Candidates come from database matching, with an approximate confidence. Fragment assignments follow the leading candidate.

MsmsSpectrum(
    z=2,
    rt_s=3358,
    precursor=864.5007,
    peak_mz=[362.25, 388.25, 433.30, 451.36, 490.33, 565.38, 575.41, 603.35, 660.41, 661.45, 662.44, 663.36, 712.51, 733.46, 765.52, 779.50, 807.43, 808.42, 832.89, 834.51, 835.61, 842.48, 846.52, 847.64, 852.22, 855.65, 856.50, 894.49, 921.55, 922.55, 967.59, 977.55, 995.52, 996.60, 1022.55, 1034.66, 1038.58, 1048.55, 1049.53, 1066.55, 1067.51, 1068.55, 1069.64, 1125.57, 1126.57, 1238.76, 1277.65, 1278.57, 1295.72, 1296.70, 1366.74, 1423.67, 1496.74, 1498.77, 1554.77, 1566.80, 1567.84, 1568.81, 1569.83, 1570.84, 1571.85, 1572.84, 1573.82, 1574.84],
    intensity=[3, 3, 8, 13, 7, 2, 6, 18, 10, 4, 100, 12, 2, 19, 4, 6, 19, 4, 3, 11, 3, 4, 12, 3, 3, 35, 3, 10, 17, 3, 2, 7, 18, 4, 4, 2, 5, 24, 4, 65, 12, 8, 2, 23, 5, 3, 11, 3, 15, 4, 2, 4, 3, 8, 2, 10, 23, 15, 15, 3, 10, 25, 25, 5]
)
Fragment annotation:
  451.36 y1 +K[TMTpro]
  565.38 y2 +N
  662.44 y3 +P
  733.46 y4 +A
  834.51 y5 +T
  921.55 y6 +S
  1068.55 y7 +F
  1125.57 y8 +G
  1238.76 y9 +L
  1295.72 y10 +G
  1366.74 y11 +A
  362.25 b1 +[TMTpro]-G
  490.33 b3 +AG
  603.35 b4 +L
  660.41 b5 +G
  807.43 b6 +F
  894.49 b7 +S
  995.52 b8 +T
  1066.55 b9 +A
  1277.65 b11 +PN
  977.55 b8-18
  1048.55 b9-18
  575.41 a4
  779.50 a6
  967.59 a8
  1038.58 a9
  855.65 precursor-18^2
  661.45 b5 iso1
  663.36 y3 iso1
  808.42 b6 iso1
  835.61 y5 iso1
  922.55 y6 iso1
  996.60 b8 iso1
  1049.53 b9-18 iso1
  1067.51 b9 iso1
  1069.64 y7 iso1
  1126.57 y8 iso1
  1278.57 b11 iso1
  1296.70 y10 iso1
ID: [TMTpro]-GAGLGFSTAPNK[TMTpro] - 99%
Modified residues: a TMTpro tag on the N-terminus and a TMTpro tag on K12
Monoisotopic mass: 1726.9863 Da
Error: +0.3 ppm
Matched intensity: 72%
Cleavages seen: 11 of 11
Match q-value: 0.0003
Protein: Lysine-rich nucleolar protein 1 (KNOP1, Q1ED39)
Residues: 431-442
Organism: Homo sapiens
Measured neutral mass: 1726.987 Da
Residues the ladder does not order: none

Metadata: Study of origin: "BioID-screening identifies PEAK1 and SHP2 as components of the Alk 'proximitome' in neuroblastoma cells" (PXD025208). Sample from Homo sapiens. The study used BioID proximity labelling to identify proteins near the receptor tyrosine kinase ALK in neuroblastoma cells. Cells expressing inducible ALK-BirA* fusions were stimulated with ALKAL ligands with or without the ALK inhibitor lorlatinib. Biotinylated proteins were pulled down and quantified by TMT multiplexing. Sample conditions: strain: neuroblastoma cell line expressing inducible ALK-BirA*; material: cells; extract: streptavidin pull-down of biotinylated proteins. Digestion enzyme: trypsin. Spectra were acquired by CID fragmentation; the instrument was Orbitrap Fusion Lumos. Expect fragment mass errors of up to 0.5 m/z.